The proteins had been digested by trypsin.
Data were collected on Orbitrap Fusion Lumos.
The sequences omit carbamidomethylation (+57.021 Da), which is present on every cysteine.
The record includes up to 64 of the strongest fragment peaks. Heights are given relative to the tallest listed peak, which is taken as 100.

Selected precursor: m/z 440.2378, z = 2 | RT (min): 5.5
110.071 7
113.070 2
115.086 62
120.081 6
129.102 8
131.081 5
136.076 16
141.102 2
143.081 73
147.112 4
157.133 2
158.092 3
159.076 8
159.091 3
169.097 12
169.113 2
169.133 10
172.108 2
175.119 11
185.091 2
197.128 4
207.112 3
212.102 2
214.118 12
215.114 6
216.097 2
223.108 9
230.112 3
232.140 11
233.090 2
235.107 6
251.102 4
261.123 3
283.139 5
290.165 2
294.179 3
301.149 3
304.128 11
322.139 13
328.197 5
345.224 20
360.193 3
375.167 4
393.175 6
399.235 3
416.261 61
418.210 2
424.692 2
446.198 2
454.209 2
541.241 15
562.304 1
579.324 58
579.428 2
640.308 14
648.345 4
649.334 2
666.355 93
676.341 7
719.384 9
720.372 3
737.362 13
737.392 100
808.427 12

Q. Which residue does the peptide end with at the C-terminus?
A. Residue: arginine (R).

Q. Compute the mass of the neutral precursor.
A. 878.461 Da, the result of (m/z minus 1.00728) times 2.

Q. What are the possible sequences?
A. AAASYALGR (0.99)

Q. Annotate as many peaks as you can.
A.
737.39	y7
666.36	y6
143.08	b2
115.09	a2
416.26	y4
579.32	y5
345.22	y3
136.08	Y immonium
322.14	int(ASY)
808.43	y8
214.12	b3
304.13	int(ASY-H2O)
175.12	y1
232.14	y2
223.11	int(SY-CO)
719.38	y7-H2O
159.08	int(AS)
215.11	y2-NH3
235.11	int(YA)
393.18	int(AASY)
328.20	y3-NH3
283.14	b4-H2O
131.08	int(AS-CO)
251.10	int(SY)
158.09	y1-NH3
399.24	y4-NH3
720.37	y7-NH3
360.19	y7-H2O++
207.11	int(YA-CO)
230.11	int(AAS)
301.15	b4
212.10	int(AAS-H2O)
290.17	y5++
446.20	b5-H2O
649.33	y6-NH3
233.09	int(SY-H2O)

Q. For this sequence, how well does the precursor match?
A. Error in ppm: 0.0 (calculated m/z 440.2378).

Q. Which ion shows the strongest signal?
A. Peak at m/z 737.392, assigned y7: the last 7 residues (ASYALGR), charge 1+.

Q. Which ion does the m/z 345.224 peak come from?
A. The peak at m/z 345.224 belongs to y3, i.e. the last 3 residues (LGR), charge 1+.